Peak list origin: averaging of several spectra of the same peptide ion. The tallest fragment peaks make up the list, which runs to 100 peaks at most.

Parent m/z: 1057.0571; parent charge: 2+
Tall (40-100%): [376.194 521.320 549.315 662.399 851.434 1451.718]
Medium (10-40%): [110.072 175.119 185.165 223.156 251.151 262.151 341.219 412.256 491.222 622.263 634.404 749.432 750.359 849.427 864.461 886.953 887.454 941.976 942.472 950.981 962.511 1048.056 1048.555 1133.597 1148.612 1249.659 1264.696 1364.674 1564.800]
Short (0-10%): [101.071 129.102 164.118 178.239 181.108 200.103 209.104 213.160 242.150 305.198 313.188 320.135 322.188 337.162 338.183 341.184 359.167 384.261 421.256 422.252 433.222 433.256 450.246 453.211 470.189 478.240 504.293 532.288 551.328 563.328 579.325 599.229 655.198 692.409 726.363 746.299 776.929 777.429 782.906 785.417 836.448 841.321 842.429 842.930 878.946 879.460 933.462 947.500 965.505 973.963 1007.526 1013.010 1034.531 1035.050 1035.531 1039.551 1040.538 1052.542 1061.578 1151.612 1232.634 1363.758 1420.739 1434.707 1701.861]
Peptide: VLQAHISDTSVIVKMDNSR (high)
Modified residues: none
Calculated mass: 2112.0997 Da
Matched intensity: 88%
Protein's organism: Homo sapiens
Fragment assignments:
175.119: y1
262.151: y2
376.194: y3
491.222: y4
622.263: y5
750.359: y6
849.427: y7
962.511: y8
1061.578: y9
1148.612: y10
1249.659: y11
1364.674: y12
1451.718: y13
726.363: y13²⁺
1564.800: y14
782.906: y14²⁺
1701.861: y15
851.434: y15²⁺
886.953: y16²⁺
950.981: y17²⁺
1007.526: y18²⁺
213.160: b2
341.219: b3
412.256: b4
549.315: b5
662.399: b6
749.432: b7
864.461: b8
965.505: b9
1052.542: b10
1151.612: b11
1264.696: b12
1363.758: b13
359.167: y3-NH3
1232.634: y11-NH3
842.429: y15-H2O²⁺
941.976: y17-H2O²⁺
942.472: y17-NH3²⁺
532.288: b5-NH3
947.500: b9-H2O
1034.531: b10-H2O
1133.597: b11-H2O
185.165: a2
384.261: a4
521.320: a5
634.404: a6
1048.056: precursor-H2O²⁺
1048.555: precursor-NH3²⁺
181.108: internal AH-CO
200.103: internal QA
209.104: internal AH
223.156: internal HI-CO
242.150: internal LQ
251.151: internal HI
313.188: internal LQA
322.188: internal AHI
337.162: internal QAH
338.183: internal HIS
450.246: internal LQAH
453.211: internal HISD
101.071: imm Q
110.072: imm H
842.930: y15-H2O²⁺ 13C
887.454: y16²⁺ 13C
1035.531: b10-H2O 13C

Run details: Organism of origin: Homo sapiens. Ions fragmented via HCD.